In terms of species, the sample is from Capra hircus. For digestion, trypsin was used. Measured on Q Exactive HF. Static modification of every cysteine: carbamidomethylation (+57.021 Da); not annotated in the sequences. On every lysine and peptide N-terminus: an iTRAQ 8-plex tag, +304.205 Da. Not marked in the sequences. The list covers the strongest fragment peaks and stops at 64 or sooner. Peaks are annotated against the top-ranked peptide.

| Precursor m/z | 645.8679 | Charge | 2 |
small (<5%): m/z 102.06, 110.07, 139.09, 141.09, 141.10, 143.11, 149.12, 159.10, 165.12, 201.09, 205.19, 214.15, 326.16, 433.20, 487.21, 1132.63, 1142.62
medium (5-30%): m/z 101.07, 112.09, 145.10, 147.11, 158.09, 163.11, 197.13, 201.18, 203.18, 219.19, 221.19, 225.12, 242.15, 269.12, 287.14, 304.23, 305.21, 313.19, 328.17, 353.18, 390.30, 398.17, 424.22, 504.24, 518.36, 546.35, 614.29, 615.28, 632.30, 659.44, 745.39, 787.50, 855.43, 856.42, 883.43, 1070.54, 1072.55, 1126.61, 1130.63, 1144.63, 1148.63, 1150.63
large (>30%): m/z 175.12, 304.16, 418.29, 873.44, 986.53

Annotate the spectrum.
101.07 Imm-Q; 102.06 Imm-E; 112.09 Imm-R-NH3; 158.09 y1-NH3; 175.12 y1; 201.09 AE internal; 214.15 QL-CO internal; 242.15 QL internal; 287.14 y2-NH3; 304.16 y2; 313.19 LQA internal; 390.30 a1; 418.29 b1; 433.20 y3; 487.21 y4-NH3; 504.24 y4; 518.36 a2; 546.35 b2; 614.29 y5-H2O; 615.28 y5-NH3; 632.30 y5; 659.44 b3; 745.39 y6; 787.50 b4; 855.43 y7-H2O; 856.42 y7-NH3; 873.44 y7

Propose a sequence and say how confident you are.
LQLQAEER, almost certain

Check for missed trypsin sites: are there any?
None.

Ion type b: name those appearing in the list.
b1, b2, b3 and b4.

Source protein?
Fibroblast growth factor (FGF2, A0A452F4P2), residues 62 to 69 (other genes whose proteins hold it: 1).

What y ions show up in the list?
y1, y2, y3, y4, y5, y6 and y7.